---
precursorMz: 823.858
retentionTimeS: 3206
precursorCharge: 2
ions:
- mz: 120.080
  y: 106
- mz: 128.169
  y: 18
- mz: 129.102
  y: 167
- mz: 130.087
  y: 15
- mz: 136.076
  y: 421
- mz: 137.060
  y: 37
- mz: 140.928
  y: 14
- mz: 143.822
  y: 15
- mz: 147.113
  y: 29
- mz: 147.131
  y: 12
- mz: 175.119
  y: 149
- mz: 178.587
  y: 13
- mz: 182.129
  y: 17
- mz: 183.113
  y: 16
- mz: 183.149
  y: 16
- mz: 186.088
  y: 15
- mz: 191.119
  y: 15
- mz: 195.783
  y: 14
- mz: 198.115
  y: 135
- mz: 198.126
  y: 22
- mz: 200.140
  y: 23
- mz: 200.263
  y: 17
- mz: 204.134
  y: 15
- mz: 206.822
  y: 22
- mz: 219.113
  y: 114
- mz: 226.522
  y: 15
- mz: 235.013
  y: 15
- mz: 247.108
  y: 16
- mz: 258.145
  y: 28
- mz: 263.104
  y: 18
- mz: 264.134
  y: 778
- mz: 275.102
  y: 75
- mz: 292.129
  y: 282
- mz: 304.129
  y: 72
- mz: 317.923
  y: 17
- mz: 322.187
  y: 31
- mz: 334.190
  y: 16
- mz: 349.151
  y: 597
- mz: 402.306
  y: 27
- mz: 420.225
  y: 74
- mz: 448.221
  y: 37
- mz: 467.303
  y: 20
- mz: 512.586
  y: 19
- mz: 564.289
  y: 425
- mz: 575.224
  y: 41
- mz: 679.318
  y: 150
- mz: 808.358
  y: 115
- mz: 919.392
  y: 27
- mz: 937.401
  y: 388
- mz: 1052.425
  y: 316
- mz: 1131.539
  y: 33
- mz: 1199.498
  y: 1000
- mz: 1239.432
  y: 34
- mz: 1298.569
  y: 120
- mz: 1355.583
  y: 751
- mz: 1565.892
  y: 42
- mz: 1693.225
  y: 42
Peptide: [Carbamidomethyl]-AYGVFDEEDGNAFR
Confidence: 55%
Also possible: none in contention
Neutral mass: 1645.701 Da
Ion assignments: 120.080 Imm-F, 136.076 Imm-Y, 175.119 y1, 186.088 internal-NA, 191.119 internal-AF-CO, 219.113 internal-AF, 263.104 internal-FD, 264.134 a2, 292.129 b2, 322.187 y2, 349.151 b3, 420.225 a4, 448.221 b4, 564.289 y5, 679.318 y6, 808.358 y7, 919.392 y8-H2O, 937.401 y8, 1052.425 y9, 1199.498 y10, 1298.569 y11, 1355.583 y12

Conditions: The sample under study is from Schistosoma mansoni. Experimental condition: material: esophageal fragment; time: adult, 45 days after mouse infection. Proteins were digested with trypsin.